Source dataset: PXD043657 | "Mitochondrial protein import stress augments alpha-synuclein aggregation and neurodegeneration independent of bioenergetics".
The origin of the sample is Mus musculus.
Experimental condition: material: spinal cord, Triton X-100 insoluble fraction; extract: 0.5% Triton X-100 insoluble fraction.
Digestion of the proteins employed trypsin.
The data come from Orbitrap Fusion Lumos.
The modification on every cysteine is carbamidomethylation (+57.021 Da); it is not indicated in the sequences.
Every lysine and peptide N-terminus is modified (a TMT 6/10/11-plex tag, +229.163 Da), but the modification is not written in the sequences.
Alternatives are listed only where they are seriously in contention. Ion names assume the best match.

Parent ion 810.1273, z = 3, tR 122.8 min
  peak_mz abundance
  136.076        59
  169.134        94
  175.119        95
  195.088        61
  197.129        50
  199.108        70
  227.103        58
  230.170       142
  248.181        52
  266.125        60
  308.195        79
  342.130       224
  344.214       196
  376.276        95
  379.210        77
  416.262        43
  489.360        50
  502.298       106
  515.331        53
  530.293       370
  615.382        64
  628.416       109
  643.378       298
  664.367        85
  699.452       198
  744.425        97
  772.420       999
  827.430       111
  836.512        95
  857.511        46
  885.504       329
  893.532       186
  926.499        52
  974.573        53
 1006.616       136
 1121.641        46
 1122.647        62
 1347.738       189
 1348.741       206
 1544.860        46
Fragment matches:
y1 +R 175.12
y3 +QI 416.26
y4 +V 515.33
y5 +L 628.42
y6 +A 699.45
y7 +H 836.51
y8 +G 893.53
y9 +I 1006.62
y10 +D 1121.64
y12 +PE 1347.74
b1 +N 344.21
b2 +W 530.29
b3 +I 643.38
b4 +E 772.42
b5 +I 885.50
a2 502.30
a3 615.38
a4 744.43
a5 857.51
int. PV-CO 169.13
int. GH 195.09
int. PV 197.13
int. PE-CO 199.11
int. PE 227.10
int. GHA 266.13
int. PED 342.13
int. IGHA 379.21
intact tag 230.17
y10 M+1 1122.65
y12 M+1 1348.74
ID: NWIEIPVPEDIGHALVQIR [99%]
Modified residues: only the fixed ones
Chemical formula: C109[13C]4H179N28[15N]O30
Monoisotopic mass: 2427.3477 Da
Mass error: +5.1 ppm
Share of listed intensity explained: 87%
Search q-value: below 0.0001
Protein's organism: Mus musculus
Measured neutral mass: 2427.360 Da
Order not fixed by the main ion series: P6-V7, P8-E9, Q17-I18